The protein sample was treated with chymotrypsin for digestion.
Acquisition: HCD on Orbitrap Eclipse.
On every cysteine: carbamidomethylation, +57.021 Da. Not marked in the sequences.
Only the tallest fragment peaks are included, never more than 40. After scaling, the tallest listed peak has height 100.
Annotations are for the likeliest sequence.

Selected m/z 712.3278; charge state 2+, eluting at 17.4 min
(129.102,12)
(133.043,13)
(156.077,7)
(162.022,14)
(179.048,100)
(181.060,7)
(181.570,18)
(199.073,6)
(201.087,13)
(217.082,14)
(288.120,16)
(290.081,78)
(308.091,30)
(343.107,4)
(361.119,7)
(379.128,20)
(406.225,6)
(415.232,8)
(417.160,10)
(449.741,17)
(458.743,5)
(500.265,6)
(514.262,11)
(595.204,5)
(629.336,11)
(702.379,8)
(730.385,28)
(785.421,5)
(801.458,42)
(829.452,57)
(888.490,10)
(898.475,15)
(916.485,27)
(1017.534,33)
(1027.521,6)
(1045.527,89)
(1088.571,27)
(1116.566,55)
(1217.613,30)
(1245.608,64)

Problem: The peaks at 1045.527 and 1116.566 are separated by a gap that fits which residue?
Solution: Here the gap is 71.039, a match for alanine (A) with its residue mass of 71.037.

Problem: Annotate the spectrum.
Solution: y1 at 179.048, y2 at 308.091, y3 at 379.128, y5 at 595.204, b7 at 629.336, b8 at 730.385, b9 at 829.452, b9(2+) at 415.232, b10 at 916.485, b10(2+) at 458.743, b11 at 1045.527, b12 at 1116.566, b13 at 1245.608, y2-H2O at 290.081, y3-H2O at 361.119, b9-H2O(2+) at 406.225, b10-H2O at 898.475, b10-H2O(2+) at 449.741, b11-H2O at 1027.521, b11-H2O(2+) at 514.262, a9 at 801.458, a10 at 888.490, a11 at 1017.534, a12 at 1088.571, a13 at 1217.613, SE-H2O internal at 199.073, EA internal at 201.087, SE internal at 217.082, SEA internal at 288.120, SEAE internal at 417.160, imm C(cam) at 133.043

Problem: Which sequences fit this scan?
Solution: LARGSGSTVSEAEC
Assignment confidence: 99%